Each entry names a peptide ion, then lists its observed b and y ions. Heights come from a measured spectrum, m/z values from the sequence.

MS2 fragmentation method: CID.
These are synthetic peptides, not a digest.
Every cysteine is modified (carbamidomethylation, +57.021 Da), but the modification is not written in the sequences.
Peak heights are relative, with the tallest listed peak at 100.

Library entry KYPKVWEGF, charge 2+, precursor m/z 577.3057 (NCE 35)
166.086[1] y1
223.108[2] y2
259.160[1] b4++
292.166[16] b2
352.150[2] y3
389.218[2] b3
401.734[1] b6++
431.727[2] y7++
466.255[4] b7++
494.766[5] b8++
513.258[7] y8++
517.313[3] b4
538.230[6] y4
616.382[6] b5
637.298[2] y5
765.393[2] y6
802.461[4] b6
862.446[100] y7
931.504[4] b7
988.525[1] b8
1025.509[30] y8

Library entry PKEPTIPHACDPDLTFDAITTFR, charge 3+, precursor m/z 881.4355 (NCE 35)
262.645[1] y4++
277.153[1] b5++
322.187[1] y2
355.198[16] b3
382.221[1] b7++
412.219[1] y7++
423.235[3] y3
452.250[2] b4
485.753[1] y8++
486.269[2] b9++
524.283[11] y4
536.277[1] y9++
553.298[2] b5
566.284[3] b10++
623.798[33] b11++
637.367[10] y5
650.333[2] y11++
666.382[36] b6
672.324[3] b12++
698.859[17] y12++
708.404[17] y6
729.838[12] b13++
756.372[2] y13++
763.435[3] b7
786.380[19] b14++
823.431[17] y7
836.388[16] y14++
836.904[16] b15++
871.906[16] y15++
900.494[4] b8
910.438[13] b16++
967.951[13] b17++
970.499[23] y8
971.531[13] b9
988.962[100] y17++
1003.470[13] b18++
1045.504[7] y18++
1060.012[13] b19++
1071.547[24] y9
1096.028[3] y19++
1110.536[3] b20++
1131.562[2] b10
1144.554[74] y20++
1161.060[1] b21++
1184.631[18] y10
1209.076[20] y21++
1234.594[4] b22++
1246.589[21] b11
1299.658[2] y11
1396.711[51] y12
1511.738[3] y13
1671.768[3] y14
1672.800[1] b15
1742.805[2] y15
1879.864[1] y16
1976.917[1] y17

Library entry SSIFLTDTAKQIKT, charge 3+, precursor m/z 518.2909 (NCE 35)
175.071[3] b2
181.126[1] y3++
245.155[2] y4++
248.160[2] y2
288.155[4] b3
361.245[2] y3
395.245[4] y7++
435.224[5] b4
489.303[7] y4
503.282[24] y9++
532.785[1] b10++
548.308[9] b5
559.824[43] y10++
596.814[20] b11++
633.359[90] y11++
649.356[1] b6
653.356[48] b12++
688.435[1] y6
689.901[100] y12++
717.404[46] b13++
733.417[9] y13++
764.383[2] b7
789.483[1] y7
865.430[1] b8
904.510[1] y8
936.467[1] b9
1005.557[1] y9
1064.562[1] b10
1118.642[1] y10
1192.621[1] b11
1305.705[1] b12

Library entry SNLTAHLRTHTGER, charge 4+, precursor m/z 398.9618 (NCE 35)
175.119[7] y1
181.095[1] y3++
200.435[2] y5+++
202.082[100] b2
231.619[19] y4++
234.117[1] y6+++
286.151[2] y7+++
298.503[10] b8+++
300.148[1] y5++
304.162[5] y2
312.659[3] b6++
315.166[22] b3
323.846[5] y8+++
350.672[2] y6++
361.183[12] y3
369.532[47] y9+++
393.211[70] y10+++
416.214[3] b4
426.894[2] y11+++
428.723[5] y7++
430.562[4] b12+++
447.251[1] b8++
462.231[9] y4
464.588[6] y12+++
473.576[7] b13+++
485.265[27] y8++
487.251[2] b5
497.775[26] b9++
502.603[53] y13+++
566.305[12] b10++
589.313[8] y10++
599.290[1] y5
624.310[1] b6
639.837[6] y11++
645.339[1] b12++
700.337[1] y6
709.860[1] b13++
737.394[1] b7

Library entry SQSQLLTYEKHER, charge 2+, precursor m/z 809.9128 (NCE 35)
303.130[9] b3
304.162[8] y2
431.188[4] b4
431.214[4] y6++
441.220[40] y3
538.280[1] y8++
544.273[12] b5
569.315[44] y4
589.806[1] b10++
594.822[4] y9++
657.357[6] b6
658.852[8] y10++
698.358[31] y5
702.367[55] y11++
722.857[5] b12++
758.404[9] b7
766.397[9] y12++
861.421[50] y6
921.468[4] b8
962.469[100] y7
1050.510[7] b9
1075.553[72] y8
1178.605[4] b10
1188.637[28] y9
1315.664[1] b11
1316.696[5] y10
1403.728[12] y11
1444.707[10] b12

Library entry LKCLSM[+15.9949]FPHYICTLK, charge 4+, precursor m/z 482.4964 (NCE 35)
147.113[4] y1
181.126[1] y3++
201.612[1] b3++
242.186[11] b2
258.154[2] b4++
260.197[2] y2
261.141[8] y4++
301.670[6] b5++
312.165[3] y7+++
317.683[2] y5++
344.516[5] y8+++
361.245[9] y3
375.188[10] b6++
377.521[16] b9+++
393.539[7] y9+++
399.215[18] y6++
402.217[12] b3
431.875[16] b10+++
442.551[12] y10+++
448.722[9] b7++
467.744[66] y7++
471.562[32] y11+++
497.248[2] b8++
509.256[7] y12+++
515.301[9] b4
516.271[66] y8++
521.275[25] y4
556.596[37] b13+++
562.600[68] y13+++
565.778[14] b9++
589.805[62] y9++
594.291[18] b14+++
602.333[8] b5
634.359[16] y5
647.310[11] b10++
663.323[100] y10++
703.852[7] b11++
706.839[56] y11++
749.368[6] b6
763.381[6] y12++
783.867[3] b12++
797.423[18] y6
834.391[9] b13++
843.396[14] y13++
896.437[2] b7
934.482[1] y7
993.490[1] b8
1031.534[2] y8
1178.603[1] y9
1412.670[1] y11

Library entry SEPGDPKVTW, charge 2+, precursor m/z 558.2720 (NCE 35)
205.097[1] y1
217.082[3] b2
306.145[1] y2
314.135[1] b3
356.169[1] b7++
371.156[1] b4
373.198[1] y6++
401.708[1] y7++
405.213[1] y3
450.235[100] y8++
456.227[1] b9++
486.183[1] b5
533.308[1] y4
583.236[1] b6
630.361[4] y5
711.331[1] b7
745.388[1] y6
802.409[1] y7
810.399[1] b8
899.462[12] y8
911.447[2] b9

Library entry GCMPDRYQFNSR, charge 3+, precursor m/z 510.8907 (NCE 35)
175.119[1] y1
218.059[14] b2
262.135[1] y4++
262.151[1] y2
326.164[1] y5++
349.100[7] b3
359.144[1] b6++
376.194[1] y3
407.696[1] y6++
440.676[1] b7++
446.153[1] b4
485.746[1] y7++
504.705[8] b8++
523.262[4] y4
543.260[1] y8++
561.180[1] b5
578.239[2] b9++
591.786[100] y9++
635.261[1] b10++
651.321[1] y5
657.306[71] y10++
717.281[1] b6
814.384[1] y6
880.344[1] b7
1008.403[1] b8